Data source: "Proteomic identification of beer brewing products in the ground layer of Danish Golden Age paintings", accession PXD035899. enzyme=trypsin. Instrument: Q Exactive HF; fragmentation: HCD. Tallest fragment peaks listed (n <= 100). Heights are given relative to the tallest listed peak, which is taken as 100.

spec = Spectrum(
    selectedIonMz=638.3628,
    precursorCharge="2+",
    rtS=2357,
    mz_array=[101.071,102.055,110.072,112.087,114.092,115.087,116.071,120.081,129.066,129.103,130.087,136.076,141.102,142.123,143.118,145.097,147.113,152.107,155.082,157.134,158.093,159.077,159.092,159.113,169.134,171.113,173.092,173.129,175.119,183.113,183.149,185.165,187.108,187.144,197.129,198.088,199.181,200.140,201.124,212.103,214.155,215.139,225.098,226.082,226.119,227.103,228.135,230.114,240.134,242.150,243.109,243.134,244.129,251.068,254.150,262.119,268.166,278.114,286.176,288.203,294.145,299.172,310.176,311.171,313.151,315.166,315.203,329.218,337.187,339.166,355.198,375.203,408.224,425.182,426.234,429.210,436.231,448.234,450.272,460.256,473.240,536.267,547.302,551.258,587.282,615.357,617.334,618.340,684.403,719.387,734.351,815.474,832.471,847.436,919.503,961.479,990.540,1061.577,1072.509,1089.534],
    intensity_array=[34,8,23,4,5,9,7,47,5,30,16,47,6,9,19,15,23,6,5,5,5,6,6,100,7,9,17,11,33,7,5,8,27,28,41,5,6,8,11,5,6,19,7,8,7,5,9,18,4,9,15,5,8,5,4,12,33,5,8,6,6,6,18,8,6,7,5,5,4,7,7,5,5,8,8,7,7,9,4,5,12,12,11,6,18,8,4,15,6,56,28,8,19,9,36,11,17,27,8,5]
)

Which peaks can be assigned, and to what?
719.387 = y6; 197.129 = b2-H2O; 919.503 = y8; 268.166 = b3-H2O; 187.144 = a2; 1061.577 = y10; 215.139 = b2; 832.471 = y7; 230.114 = internal AAS; 990.540 = y9; 618.340 = y5; 547.302 = y4; 448.234 = y3; 286.176 = b3; 244.129 = internal TAA; 426.234 = b5-H2O; 226.119 = internal TAA-H2O; 288.203 = y2; 460.256 = y8++; 114.092 = y1-H2O; 212.103 = internal AAS-H2O; 408.224 = y7-NH3++; 112.087 = imm. R-NH3

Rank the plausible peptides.
LTAASITAVC[+57.0215]RL
Assignment confidence: almost certain
Not ruled out: none found

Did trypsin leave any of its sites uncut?
The count is 1, after R11.

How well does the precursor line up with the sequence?
Error in ppm: +7.4 (calculated m/z 638.3581).

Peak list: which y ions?
y2, y3, y4, y5, y6, y7, y8, y9 and y10.